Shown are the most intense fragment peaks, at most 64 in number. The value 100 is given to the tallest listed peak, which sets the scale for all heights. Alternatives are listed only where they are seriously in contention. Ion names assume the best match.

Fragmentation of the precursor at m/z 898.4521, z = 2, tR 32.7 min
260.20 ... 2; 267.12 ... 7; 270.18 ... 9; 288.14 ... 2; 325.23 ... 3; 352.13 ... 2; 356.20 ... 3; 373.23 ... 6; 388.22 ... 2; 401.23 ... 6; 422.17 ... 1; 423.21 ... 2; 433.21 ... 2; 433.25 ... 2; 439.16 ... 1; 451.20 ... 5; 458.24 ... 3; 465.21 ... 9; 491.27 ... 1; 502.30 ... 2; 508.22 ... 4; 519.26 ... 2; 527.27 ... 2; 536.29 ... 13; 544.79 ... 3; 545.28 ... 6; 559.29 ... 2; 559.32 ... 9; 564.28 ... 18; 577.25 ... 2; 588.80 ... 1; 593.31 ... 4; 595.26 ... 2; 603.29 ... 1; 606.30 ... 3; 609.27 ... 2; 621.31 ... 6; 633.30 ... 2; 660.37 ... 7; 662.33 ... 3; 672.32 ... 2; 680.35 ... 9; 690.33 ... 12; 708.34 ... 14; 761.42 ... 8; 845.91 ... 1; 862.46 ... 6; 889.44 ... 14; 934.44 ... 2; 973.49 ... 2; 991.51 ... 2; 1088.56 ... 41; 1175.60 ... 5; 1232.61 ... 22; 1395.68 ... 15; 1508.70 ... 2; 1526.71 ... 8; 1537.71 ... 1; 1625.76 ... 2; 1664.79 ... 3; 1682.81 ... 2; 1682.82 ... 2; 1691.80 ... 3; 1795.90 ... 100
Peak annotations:
- 260.20: y2+
- 502.30: y5+
- 559.32: y6+
- 660.37: y7+
- 761.42: y8+
- 862.46: y9+
- 991.51: y10+
- 1088.56: y11+
- 544.79: y11++
- 1175.60: y12+
- 1232.61: y13+
- 1395.68: y14+
- 1526.71: y15+
- 1682.81: y17+
- 270.18: b3+
- 401.23: b4+
- 564.28: b5+
- 621.31: b6+
- 708.34: b7+
- 934.44: b9+
- 973.49: y10-H2O+
- 1508.70: y15-H2O+
- 1664.79: y17-H2O+
- 603.29: b6-H2O+
- 690.33: b7-H2O+
- 373.23: a4+
- 536.29: a5+
- 593.31: a6+
- 680.35: a7+
- 889.44: prec-H2O++
- 1795.90: prec+
- 288.14: GVM internal
- 352.13: MYG internal
- 439.16: MYGS internal
- 451.20: GVMY internal
ID: IGVMYGSPETTTGGNALK
Match confidence: 0.99
Mods: none; Chemical formula: C77H126N20O27S; Calculated mass: 1794.8822 Da; Mass error: +4.1 ppm; Intensity explained: 82%; Bonds covered: 13 of 17; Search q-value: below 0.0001; Species: Caulobacter vibrioides; Observed mass: 1794.890 Da

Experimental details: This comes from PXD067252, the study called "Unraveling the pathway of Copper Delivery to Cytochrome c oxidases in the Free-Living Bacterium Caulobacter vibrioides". Sample from Caulobacter vibrioides NA1000. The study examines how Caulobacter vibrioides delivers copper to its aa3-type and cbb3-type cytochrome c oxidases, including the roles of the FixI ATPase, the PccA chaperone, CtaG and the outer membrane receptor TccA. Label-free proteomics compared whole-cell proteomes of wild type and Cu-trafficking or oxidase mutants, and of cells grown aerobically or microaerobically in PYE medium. Experimental condition: strain: NA1000; material: whole cells. Proteins were proteolysed with trypsin. Run on timsTOF Pro.